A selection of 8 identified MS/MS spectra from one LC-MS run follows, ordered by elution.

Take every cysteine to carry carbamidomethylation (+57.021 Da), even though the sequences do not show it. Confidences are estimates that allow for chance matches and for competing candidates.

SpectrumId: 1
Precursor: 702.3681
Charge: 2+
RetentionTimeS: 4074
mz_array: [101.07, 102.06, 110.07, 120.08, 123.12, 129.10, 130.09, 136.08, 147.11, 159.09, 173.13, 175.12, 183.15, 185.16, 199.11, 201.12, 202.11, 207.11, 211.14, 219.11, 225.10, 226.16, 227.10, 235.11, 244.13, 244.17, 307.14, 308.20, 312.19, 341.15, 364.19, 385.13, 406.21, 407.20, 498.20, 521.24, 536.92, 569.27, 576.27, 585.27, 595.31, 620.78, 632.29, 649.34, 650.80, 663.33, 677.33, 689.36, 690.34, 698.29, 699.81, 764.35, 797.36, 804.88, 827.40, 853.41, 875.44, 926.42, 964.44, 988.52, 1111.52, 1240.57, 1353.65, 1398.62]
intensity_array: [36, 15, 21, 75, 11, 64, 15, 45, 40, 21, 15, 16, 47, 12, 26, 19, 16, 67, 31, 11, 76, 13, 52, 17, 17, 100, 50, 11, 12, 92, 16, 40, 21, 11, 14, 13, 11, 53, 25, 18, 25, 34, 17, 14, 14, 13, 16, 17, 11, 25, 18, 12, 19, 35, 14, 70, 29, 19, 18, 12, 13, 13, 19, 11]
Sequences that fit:
  SGVTALWLASGEGR 0.90
Modifications: none; Molecular formula: C61H98N18O20; Protein: Ankyrin repeat protein (Esi_0171_0041, D7FMW2); Protein's organism: Ectocarpus siliculosus
Annotated peaks: 102.06 imm(E) | 159.09 imm(W) | 175.12 y1 | 244.13 b3 | 576.27 y6 | 689.36 y7 | 875.44 y8 | 988.52 y9
Further peaks fit a co-eluting peptide: SHCIAEVEKDAIPENLPPLTADFAEDKDVCK (5+), giving 147.11 y1 | 225.10 b2 | 307.14 y2 | 385.13 b3 | 406.21 y3 | 521.24 y4 | 649.34 y5 | 698.29 b6 | 797.36 b7 | 964.44 y8 | 1240.57 b11 | 1353.65 b12 | 1398.62 y12

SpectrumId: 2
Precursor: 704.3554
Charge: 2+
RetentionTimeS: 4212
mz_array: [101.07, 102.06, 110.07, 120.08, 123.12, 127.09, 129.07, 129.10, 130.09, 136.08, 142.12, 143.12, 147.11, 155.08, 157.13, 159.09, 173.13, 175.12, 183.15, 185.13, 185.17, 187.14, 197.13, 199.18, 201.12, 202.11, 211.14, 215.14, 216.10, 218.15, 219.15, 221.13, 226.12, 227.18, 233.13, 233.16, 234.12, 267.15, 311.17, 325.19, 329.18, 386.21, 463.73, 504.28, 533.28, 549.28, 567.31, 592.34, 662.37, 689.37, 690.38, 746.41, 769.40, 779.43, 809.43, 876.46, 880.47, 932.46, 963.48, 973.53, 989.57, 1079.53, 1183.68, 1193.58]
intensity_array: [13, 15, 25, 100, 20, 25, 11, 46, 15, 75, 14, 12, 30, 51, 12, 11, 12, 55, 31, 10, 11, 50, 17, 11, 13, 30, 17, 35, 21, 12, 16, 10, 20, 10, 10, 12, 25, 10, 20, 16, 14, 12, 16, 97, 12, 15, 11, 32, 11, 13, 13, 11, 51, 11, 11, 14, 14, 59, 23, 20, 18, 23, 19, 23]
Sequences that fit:
  ITNFYGNYFIR 0.99
Modifications: none; Molecular formula: C68H94N16O17; Protein: Uncharacterized protein (Esi_0193_0019, D7FPJ3); Protein's organism: Ectocarpus siliculosus
Annotated peaks: 120.08 imm(F) | 136.08 imm(Y) | 175.12 y1 | 187.14 a2 | 197.13 b2-H2O | 215.14 b2 | 311.17 b3-H2O | 329.18 b3 | 769.40 y6 | 932.46 y7 | 1079.53 y8 | 1193.58 y9
Further peaks fit a co-eluting peptide: GPAPLNLEIPPYK (2+), giving 147.11 y1 | 155.08 b2 | 226.12 b3 | 504.28 y4 | 973.53 y8 | 1183.68 y10

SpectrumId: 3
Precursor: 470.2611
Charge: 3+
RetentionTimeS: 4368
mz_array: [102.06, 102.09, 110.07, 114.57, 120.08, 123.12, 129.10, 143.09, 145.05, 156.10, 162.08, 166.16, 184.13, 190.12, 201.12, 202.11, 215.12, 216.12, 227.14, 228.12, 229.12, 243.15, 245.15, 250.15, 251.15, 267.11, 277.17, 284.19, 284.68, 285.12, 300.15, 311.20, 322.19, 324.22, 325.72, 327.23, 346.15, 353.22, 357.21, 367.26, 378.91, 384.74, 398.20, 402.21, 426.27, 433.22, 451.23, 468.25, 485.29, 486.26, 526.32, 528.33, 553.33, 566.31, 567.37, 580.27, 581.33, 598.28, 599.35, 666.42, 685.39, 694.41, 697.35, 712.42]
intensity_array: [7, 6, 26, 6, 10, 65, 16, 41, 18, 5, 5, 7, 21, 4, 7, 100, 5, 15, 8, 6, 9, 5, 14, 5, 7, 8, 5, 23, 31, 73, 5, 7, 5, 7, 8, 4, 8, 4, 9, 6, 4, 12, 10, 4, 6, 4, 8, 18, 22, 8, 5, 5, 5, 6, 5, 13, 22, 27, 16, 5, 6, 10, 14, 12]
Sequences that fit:
  ELKDILVEAIHE 0.99
Modifications: none; Molecular formula: C63H105N15O21; Protein: Oxoglutarate dehydrogenase E1 subunit, C-terminal (OGDC, D7FKZ1); Protein's organism: Ectocarpus siliculosus
Annotated peaks: 102.06 a1 | 110.07 imm(H) | 267.11 y2-H2O | 285.12 y2 | 300.15 internal-VEA | 322.19 internal-AIH | 353.22 b3-H2O | 357.21 internal-LKD | 398.20 y3 | 451.23 y4-H2O | 468.25 b4-H2O | 486.26 b4 | 580.27 y5-H2O | 581.33 b5-H2O | 598.28 y5 | 694.41 b6-H2O | 697.35 y6 | 712.42 b6

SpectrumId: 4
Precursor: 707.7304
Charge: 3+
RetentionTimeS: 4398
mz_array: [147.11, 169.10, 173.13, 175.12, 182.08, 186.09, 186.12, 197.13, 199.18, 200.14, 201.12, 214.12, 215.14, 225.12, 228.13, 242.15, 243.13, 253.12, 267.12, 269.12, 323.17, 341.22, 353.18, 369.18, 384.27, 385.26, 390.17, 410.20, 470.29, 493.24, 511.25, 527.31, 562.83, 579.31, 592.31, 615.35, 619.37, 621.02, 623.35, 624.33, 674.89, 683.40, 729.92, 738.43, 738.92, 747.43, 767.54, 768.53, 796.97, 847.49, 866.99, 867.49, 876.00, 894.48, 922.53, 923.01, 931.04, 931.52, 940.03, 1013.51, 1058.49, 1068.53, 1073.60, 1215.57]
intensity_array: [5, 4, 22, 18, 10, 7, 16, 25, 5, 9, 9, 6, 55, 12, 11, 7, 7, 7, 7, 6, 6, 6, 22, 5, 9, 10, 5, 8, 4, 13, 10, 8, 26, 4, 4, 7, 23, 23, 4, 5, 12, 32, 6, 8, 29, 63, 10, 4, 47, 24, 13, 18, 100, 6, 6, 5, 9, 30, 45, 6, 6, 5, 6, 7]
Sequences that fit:
  EIQGTVQQLANGDLLRPLR 0.99
Modifications: none; Molecular formula: C91H157N29O29; Protein: Similar to copine VIII isoform 2 (Esi_0144_0057, D7FKI8); Protein's organism: Ectocarpus siliculosus
Annotated peaks: 173.13 internal-TV-CO | 175.12 y1 | 186.09 internal-QG | 200.14 internal-VQ-CO | 201.12 internal-TV | 215.14 a2 | 225.12 b2-H2O | 228.13 internal-VQ | 242.15 internal-IQ | 243.13 b2 | 353.18 b3-H2O | 384.27 y6(2+) | 385.26 y3 | 410.20 b4-H2O | 470.29 y8(2+) | 511.25 b5-H2O | 527.31 y9(2+) | 562.83 y10(2+) | 619.37 y11(2+) | 674.89 y12-NH3(2+) | 683.40 y12(2+) | 738.43 y13-H2O(2+) | 738.92 y13-NH3(2+) | 747.43 y13(2+) | 796.97 y14(2+) | 847.49 y15(2+) | 866.99 y16-H2O(2+) | 867.49 y16-NH3(2+) | 876.00 y16(2+) | 931.52 y17-NH3(2+) | 940.03 y17(2+)

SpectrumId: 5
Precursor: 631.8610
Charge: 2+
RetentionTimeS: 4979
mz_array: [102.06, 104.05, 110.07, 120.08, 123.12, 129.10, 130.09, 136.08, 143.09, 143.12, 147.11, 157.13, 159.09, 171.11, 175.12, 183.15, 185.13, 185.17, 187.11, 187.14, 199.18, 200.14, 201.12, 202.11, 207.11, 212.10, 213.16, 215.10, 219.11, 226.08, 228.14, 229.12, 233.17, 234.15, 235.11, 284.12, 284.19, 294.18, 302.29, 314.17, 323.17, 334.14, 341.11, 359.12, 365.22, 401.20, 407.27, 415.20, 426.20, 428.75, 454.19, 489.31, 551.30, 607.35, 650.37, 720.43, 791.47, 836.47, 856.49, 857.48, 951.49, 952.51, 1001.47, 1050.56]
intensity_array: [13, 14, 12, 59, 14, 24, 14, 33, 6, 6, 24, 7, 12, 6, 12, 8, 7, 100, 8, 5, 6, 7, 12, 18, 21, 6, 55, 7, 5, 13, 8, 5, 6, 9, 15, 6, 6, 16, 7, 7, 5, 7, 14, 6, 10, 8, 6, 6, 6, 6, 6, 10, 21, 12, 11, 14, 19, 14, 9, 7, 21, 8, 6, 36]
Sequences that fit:
  LVVDSVVWAFK 0.99
Modifications: none; Molecular formula: C62H95N13O15; Protein: Exportin-1 C-terminal domain-containing protein (Esi_0070_0055, D8LS67); Protein's organism: Ectocarpus siliculosus
Annotated peaks: 120.08 imm(F) | 129.10 y1-H2O | 130.09 y1-NH3 | 147.11 y1 | 159.09 imm(W) | 185.17 a2 | 187.11 internal-SV | 213.16 b2 | 215.10 internal-VD | 219.11 internal-AF | 294.18 y2 | 314.17 internal-VVD | 365.22 y3 | 401.20 internal-VVDS | 551.30 y4 | 650.37 y5 | 836.47 y7 | 951.49 y8 | 1050.56 y9
Further peaks fit a co-eluting peptide: ENDLAIAELFK (2+), giving 359.12 b3 | 407.27 y3 | 607.35 y5 | 720.43 y6 | 791.47 y7

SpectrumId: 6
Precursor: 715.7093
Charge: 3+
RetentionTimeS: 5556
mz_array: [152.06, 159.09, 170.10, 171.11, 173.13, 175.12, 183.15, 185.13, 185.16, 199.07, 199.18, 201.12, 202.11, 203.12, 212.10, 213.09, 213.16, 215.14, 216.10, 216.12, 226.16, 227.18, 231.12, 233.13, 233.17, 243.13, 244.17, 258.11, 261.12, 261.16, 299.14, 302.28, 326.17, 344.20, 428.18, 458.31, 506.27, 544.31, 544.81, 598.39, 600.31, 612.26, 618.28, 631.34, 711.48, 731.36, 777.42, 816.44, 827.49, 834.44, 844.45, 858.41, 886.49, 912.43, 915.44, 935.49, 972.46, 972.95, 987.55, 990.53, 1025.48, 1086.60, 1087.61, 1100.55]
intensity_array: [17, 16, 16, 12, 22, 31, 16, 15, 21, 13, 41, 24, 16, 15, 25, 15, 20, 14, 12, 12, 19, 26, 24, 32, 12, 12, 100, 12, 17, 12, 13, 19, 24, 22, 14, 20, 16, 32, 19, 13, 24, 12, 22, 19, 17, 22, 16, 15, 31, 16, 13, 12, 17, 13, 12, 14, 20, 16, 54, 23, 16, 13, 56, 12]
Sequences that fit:
  LLEQFPNSEPYLEDILPK 0.90
Modifications: none; Molecular formula: C100H153N21O31; Protein: PUA domain-containing protein (Esi_0129_0003, D8LE03); Protein's organism: Ectocarpus siliculosus
Annotated peaks: 199.18 a2 | 226.16 y2-H2O | 227.18 b2 | 244.17 y2 | 299.14 internal-PNS | 428.18 internal-PNSE | 544.31 y9(2+) | 600.31 y10-NH3(2+) | 618.28 internal-PYLED | 631.34 b5 | 731.36 internal-PYLEDI | 827.49 y7 | 912.43 b8-NH3 | 1087.61 y9

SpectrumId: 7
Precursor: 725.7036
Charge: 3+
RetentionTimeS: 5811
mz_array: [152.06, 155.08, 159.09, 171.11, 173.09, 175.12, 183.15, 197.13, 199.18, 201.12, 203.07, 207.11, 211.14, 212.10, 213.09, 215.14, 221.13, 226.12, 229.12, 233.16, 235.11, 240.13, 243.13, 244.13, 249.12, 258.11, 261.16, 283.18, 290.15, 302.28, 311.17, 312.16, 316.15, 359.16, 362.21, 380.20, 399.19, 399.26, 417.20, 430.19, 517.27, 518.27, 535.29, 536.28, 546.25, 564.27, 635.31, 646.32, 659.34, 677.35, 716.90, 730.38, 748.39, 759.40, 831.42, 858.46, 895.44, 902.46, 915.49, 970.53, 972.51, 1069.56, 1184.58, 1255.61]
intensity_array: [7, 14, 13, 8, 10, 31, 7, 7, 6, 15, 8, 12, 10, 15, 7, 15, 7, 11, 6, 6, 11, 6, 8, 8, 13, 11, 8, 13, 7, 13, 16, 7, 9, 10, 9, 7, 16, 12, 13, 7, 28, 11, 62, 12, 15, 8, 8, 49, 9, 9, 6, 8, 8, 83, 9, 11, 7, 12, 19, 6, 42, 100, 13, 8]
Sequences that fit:
  SDITFLATAADPGGVLENLDR 0.99
Modifications: none; Molecular formula: C94H151N25O34; Protein: 5\'-AMP-activated protein kinase subunit gamma-1 (AMPK gamma-1 chain) (AMPKg) (Esi_0172_0063, D7FN02); Protein's organism: Ectocarpus siliculosus
Annotated peaks: 155.08 internal-PG | 173.09 internal-AT | 175.12 y1 | 197.13 internal-IT-H2O | 201.12 internal-DI-CO | 203.07 b2 | 212.10 internal-PGG | 213.09 internal-DP | 215.14 internal-IT | 221.13 internal-TF-CO | 226.12 internal-ATA-H2O | 229.12 internal-DI | 233.16 internal-FL-CO | 243.13 internal-LE | 244.13 internal-ATA | 249.12 internal-TF | 258.11 internal-AAD | 261.16 internal-FL | 290.15 y2 | 311.17 internal-PGGV | 316.15 b3 | 359.16 internal-TAAD | 362.21 internal-ITF | 380.20 y6(2+) | 399.19 b4-H2O | 417.20 b4 | 517.27 y4 | 535.29 y10(2+) | 546.25 b5-H2O | 564.27 b5 | 646.32 y5 | 659.34 b6-H2O | 677.35 b6 | 730.38 b7-H2O | 748.39 b7 | 759.40 y6 | 831.42 b8-H2O | 858.46 y7 | 902.46 b9-H2O | 915.49 y8 | 972.51 y9 | 1069.56 y10

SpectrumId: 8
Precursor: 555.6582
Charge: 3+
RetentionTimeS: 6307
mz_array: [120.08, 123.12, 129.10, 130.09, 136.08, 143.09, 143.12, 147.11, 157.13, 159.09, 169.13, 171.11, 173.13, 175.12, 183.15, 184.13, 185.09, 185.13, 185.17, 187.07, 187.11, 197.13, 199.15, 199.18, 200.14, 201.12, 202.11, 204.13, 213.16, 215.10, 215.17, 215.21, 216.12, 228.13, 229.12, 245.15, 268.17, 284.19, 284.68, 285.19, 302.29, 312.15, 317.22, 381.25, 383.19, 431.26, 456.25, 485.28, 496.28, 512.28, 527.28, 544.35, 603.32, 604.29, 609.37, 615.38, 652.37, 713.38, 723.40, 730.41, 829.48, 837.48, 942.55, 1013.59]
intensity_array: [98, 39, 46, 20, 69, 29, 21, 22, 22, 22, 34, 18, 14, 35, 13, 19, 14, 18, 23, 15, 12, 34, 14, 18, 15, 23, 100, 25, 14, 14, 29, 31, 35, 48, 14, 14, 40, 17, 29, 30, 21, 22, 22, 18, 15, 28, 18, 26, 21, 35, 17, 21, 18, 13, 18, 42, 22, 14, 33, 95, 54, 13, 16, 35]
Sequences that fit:
  GGIIDPVALVDALNLGK 0.99
Modifications: none; Molecular formula: C75H129N19O23; Protein: D-3-phosphoglycerate dehydrogenase (PDGH, D7FLK7); Protein's organism: Ectocarpus siliculosus
Annotated peaks: 129.10 y1-H2O | 130.09 y1-NH3 | 147.11 y1 | 187.11 y2-NH3 | 200.14 a3 | 204.13 y2 | 228.13 b3 | 268.17 internal-PVA | 312.15 internal-DPV | 317.22 y3 | 381.25 internal-PVAL | 383.19 internal-DPVA | 431.26 y4 | 456.25 b5 | 544.35 y5 | 615.38 y6 | 652.37 b7 | 713.38 y7-NH3 | 723.40 b8 | 730.41 y7 | 829.48 y8 | 942.55 y9 | 1013.59 y10

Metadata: Species sampled: Ectocarpus siliculosus. Conditions of this sample: strain: Ec32; material: histones from isolated nuclei; extract: acid-extracted histones, SDS-PAGE gel band, protease digest. Proteins were digested with trypsin. For these measurements the instrument was Q Exactive HF-X and fragmentation was done by HCD.